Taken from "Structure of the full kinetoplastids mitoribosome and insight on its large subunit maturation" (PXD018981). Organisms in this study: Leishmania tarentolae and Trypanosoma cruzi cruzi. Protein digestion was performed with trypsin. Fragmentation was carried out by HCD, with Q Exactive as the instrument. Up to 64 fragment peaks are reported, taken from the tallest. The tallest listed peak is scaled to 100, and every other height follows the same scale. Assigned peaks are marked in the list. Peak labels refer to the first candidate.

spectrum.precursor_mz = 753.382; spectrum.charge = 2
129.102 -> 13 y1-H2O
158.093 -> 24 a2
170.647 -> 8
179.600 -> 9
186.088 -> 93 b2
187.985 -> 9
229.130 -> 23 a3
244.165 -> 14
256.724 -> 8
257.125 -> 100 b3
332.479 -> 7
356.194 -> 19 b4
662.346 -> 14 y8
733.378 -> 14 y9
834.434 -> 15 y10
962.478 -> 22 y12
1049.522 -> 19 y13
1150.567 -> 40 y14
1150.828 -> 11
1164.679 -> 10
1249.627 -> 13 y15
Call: NAAVTSGATASAAAASGK, probability 90%
Chemical formula: C60H104N20O25
Calculated mass: 1504.7481 Da
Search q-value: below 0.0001
Source protein: Uncharacterized protein (LtaPh_1513400, A0A640KIL4)
Taxon: Leishmania tarentolae